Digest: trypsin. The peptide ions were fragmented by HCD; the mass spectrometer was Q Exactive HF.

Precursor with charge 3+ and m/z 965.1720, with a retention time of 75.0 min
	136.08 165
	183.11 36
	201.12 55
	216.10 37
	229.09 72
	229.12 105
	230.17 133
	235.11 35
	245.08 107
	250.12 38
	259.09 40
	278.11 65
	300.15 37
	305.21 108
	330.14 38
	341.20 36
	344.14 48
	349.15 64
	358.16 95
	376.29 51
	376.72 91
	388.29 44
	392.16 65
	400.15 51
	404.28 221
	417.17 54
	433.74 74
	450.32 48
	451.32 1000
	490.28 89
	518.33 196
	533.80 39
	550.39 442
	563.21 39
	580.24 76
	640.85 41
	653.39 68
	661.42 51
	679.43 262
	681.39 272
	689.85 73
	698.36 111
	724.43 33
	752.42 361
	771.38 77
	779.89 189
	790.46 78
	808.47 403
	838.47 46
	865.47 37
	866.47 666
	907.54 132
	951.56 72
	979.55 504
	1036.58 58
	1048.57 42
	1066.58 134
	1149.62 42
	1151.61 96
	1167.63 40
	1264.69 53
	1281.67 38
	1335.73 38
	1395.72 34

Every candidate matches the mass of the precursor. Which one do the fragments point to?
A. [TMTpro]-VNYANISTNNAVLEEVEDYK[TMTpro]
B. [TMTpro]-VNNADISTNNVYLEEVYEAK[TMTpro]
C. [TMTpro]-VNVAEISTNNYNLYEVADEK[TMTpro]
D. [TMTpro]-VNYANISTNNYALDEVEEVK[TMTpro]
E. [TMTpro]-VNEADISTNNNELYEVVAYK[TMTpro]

It's D: [TMTpro]-VNYANISTNNYALDEVEEVK[TMTpro].

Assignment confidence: near certain
Annotation:
mz,ion
451.32,y_1
550.39,y_2
679.43,y_3
808.47,y_4
907.54,y_5
1036.58,y_6
1151.61,y_7
1264.69,y_8
1335.73,y_9
404.28,b_1
518.33,b_2
681.39,b_3
752.42,b_4
866.47,b_5
979.55,b_6
1066.58,b_7
1167.63,b_8
1281.67,b_9
1395.72,b_10
661.42,y_3-H2O
790.46,y_4-H2O
1048.57,b_7-H2O
1149.62,b_8-H2O
376.29,a_1
653.39,a_3
724.43,a_4
838.47,a_5
951.56,a_6
183.11,int IS-H2O
201.12,int IS
216.10,int TN
229.09,int NN
229.12,int LD
235.11,int YA
245.08,int DE
250.12,int NY-CO
259.09,int EE
278.11,int NY
300.15,int ALD
330.14,int TNN
344.14,int DEV
349.15,int NYA
358.16,int LDE
392.16,int NNY
417.17,int STNN
136.08,immonium Y
305.21,cleaved tag